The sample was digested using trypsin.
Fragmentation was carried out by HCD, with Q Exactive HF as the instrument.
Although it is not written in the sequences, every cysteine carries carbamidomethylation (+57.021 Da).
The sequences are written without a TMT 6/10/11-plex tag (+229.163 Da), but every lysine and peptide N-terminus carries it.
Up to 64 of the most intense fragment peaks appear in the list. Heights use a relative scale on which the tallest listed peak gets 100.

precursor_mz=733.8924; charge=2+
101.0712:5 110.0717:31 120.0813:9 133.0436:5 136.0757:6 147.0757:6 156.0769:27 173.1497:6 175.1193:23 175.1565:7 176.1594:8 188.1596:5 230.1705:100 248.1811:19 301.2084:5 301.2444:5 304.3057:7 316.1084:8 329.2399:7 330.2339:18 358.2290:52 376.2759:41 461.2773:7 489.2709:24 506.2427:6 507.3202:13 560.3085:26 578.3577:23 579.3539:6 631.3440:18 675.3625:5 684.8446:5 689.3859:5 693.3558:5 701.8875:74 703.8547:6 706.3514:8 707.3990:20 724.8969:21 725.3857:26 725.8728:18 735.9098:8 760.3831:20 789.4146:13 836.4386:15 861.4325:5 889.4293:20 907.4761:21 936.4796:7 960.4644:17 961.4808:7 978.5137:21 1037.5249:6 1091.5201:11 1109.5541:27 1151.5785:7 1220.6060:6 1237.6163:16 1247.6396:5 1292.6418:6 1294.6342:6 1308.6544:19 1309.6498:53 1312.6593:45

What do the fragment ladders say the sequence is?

Since the precursor at m/z 733.8924 has charge 2+, its neutral mass is 1465.770 Da.

Series: y; read from: C-terminus; start: water plus a proton (19.018):
y1 376.2759: +357.2581 = K(+229.16)
y2 507.3202: +131.0443 = M
y3 578.3577: +71.0375 = A
y4 707.3990: +129.0413 = E
y5 836.4386: +129.0396 = E
y6 907.4761: +71.0375 = A
y7 978.5137: +71.0376 = A
y8 1109.5541: +131.0404 = M
Beyond the last y ion, up to the whole peptide (MH+): 357.22 = Q with the terminal +229.16

b series, read from the N-terminus, starting from a proton (1.007):
b1 358.2290: +357.2217 = Q with the terminal +229.16
b2 489.2709: +131.0419 = M
b3 560.3085: +71.0376 = A
b4 631.3440: +71.0355 = A
b5 760.3831: +129.0391 = E
b6 889.4293: +129.0462 = E
b7 960.4644: +71.0351 = A
The gap from the last b ion to the whole peptide (MH+, less water) is 488.30, which corresponds to maybe K(+229.16) + M; order not shown

Matched to QMAAEEAMK, 1465.767 Da calc.

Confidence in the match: 99%
Marked peaks:
230.1705 cleaved tag
358.2290 b1
376.2759 y1
1109.5541 y8
560.3085 b3
725.3857 prec-NH3^2
489.2709 b2
578.3577 y3
907.4761 y6
978.5137 y7
707.3990 y4
889.4293 b6
760.3831 b5
330.2339 a1
631.3440 b4
960.4644 b7
836.4386 y5
507.3202 y2
961.4808 y7-NH3
461.2773 a2
689.3859 y4-H2O
101.0712 imm(Q)
861.4325 a6